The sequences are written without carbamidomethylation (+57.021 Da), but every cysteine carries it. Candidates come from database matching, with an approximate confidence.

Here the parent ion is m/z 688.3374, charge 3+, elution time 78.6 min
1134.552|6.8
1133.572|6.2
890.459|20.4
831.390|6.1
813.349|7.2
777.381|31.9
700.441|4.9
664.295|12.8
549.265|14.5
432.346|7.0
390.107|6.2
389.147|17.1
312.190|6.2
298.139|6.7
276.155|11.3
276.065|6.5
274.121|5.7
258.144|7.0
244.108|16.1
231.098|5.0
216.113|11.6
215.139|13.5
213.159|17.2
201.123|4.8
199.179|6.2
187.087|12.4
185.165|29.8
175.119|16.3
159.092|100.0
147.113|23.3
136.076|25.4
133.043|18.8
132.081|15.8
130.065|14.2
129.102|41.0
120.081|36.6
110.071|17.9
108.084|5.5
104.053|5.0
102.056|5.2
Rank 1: VLACGGDGTVGWILDCIEK
Confidence: highly likely
Lower-ranked matches: none close
Mods: only the fixed ones; Precursor error: +1.9 ppm; Bond coverage: 8 of 18; From protein: Diacylglycerol kinase beta (Dgkb, Q6NS52); Residues: 489-507; Precursor neutral mass: 2061.990 Da
Fragment ions: 159.092 [W immonium]; 129.102 [y1-H2O]; 777.381 [y6]; 185.165 [a2]; 147.113 [y1]; 890.459 [y7]; 133.043 [C(cam) immonium]; 213.159 [b2]; 389.147 [LDC internal]; 244.108 [GW internal]; 549.265 [y4]; 664.295 [y5]; 216.113 [GW-CO internal]; 276.155 [y2]; 813.349 [b9-H2O]; 258.144 [y2-H2O]; 276.065 [DC internal]; 390.107 [CGGD internal]; 1133.572 [y9]; 274.121 [CI internal]; 102.056 [E immonium]; 201.123 [TV internal]

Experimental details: Taxonomy: Mus musculus. Hippocampi homogenised in 25 mM ammonium bicarbonate, digested in-solution with trypsin, and analysed by label-free LC-MS/MS on a Q Exactive. The sample: strain: C57BL/6J; material: hippocampus; time: 7 days after status epilepticus induction. Proteolysis: trypsin. The mass spectrometer used for acquisition was Q Exactive.